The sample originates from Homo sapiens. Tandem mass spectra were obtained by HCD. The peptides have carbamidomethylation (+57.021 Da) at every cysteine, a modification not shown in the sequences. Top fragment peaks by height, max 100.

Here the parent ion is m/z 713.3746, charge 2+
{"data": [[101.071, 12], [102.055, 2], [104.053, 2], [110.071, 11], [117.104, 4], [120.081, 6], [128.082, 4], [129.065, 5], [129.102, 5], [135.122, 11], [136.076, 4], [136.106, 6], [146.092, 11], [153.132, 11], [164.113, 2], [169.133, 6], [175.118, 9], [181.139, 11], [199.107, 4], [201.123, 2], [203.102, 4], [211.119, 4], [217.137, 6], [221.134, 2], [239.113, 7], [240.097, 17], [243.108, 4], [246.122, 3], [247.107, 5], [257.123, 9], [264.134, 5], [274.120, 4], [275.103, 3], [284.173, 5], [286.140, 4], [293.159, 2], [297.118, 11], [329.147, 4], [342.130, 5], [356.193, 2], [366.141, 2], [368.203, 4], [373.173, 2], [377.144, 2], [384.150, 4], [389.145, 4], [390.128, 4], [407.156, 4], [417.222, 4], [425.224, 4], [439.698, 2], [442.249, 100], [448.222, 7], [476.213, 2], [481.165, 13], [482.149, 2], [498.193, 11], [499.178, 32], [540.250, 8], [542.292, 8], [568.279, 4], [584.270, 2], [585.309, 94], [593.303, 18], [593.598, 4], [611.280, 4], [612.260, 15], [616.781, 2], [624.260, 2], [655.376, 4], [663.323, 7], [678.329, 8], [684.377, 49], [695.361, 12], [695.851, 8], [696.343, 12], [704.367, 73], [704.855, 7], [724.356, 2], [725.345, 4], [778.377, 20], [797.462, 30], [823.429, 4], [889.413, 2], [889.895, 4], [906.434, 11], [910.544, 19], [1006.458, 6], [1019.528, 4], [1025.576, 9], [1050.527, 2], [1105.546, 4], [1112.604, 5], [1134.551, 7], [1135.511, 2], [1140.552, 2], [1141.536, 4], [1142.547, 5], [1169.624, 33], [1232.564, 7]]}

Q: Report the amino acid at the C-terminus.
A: The residue is arginine (R).

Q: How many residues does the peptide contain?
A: 14 residues in total.

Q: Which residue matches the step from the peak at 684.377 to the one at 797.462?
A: The gap is 113.085, which matches leucine or isoleucine (L/I), residue mass 113.084.

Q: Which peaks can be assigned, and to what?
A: 175.118: y1; 417.222: y4; 585.309: y6; 684.377: y7; 797.462: y8; 910.544: y9; 1025.576: y10; 1112.604: y11; 1169.624: y12; 257.123: b2; 568.279: y6-NH3; 239.113: b2-H2O; 240.097: b2-NH3; 297.118: b3-NH3; 384.150: b4-NH3; 498.193: b5-H2O; 499.178: b5-NH3; 611.280: b6-H2O; 612.260: b6-NH3; 724.356: b7-H2O; 725.345: b7-NH3; 823.429: b8-H2O; 101.071: a1; 704.367: precursor-H2O^2; 704.855: precursor-NH3^2; 129.065: int(AG); 243.108: int(GGQ); 373.173: int(GSDL)

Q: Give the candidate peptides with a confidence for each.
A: QQGSDLIVPAGGQR (confidence 0.99)

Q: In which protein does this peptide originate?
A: Arfaptin-1 (ARFIP1, P53367), residues 90 to 103.